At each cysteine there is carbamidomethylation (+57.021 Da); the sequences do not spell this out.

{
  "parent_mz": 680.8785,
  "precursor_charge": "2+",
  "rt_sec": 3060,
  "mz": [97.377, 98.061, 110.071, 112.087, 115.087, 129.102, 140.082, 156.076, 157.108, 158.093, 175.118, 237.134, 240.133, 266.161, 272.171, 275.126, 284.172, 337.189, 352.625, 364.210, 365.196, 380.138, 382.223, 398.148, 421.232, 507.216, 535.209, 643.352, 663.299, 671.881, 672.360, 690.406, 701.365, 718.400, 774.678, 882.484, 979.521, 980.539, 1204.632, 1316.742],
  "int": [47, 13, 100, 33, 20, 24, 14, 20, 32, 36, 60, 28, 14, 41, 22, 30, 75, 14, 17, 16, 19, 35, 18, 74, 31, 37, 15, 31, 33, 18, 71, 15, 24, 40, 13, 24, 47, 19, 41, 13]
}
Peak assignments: imm. R-NH3 112.087; y1-H2O 157.108; y1-NH3 158.093; y1 175.118; b2-NH3 237.134; PAA internal 240.133; PPAA internal 337.189; b3-H2O 364.210; b3-NH3 365.196; b3 382.223; y6 643.352; precursor-H2O 2+ 671.881; precursor-NH3 2+ 672.360; a7 690.406; b7-NH3 701.365; b7 718.400; y9 882.484; y10 979.521; y12 1204.632
First choice: RPQPPAAPLNSGR
Match confidence: 90%
Chemical formula: C58H97N21O17
Monoisotopic mass: 1359.7371 Da
Matched intensity: 46%
Bonds covered: 5 of 12
Protein match: Uncharacterized protein (CHLRE_09g387912v5, A0A2K3DDV8)
Position in protein: 448-460

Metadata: Source species: Chlamydomonas reinhardtii. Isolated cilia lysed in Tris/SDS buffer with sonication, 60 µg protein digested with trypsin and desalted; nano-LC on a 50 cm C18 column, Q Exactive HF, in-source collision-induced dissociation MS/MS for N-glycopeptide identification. Sample details: strain: M32; genotype: wild type; material: isolated cilia. The proteins underwent trypsin digestion. Instrument: Q Exactive HF, HCD.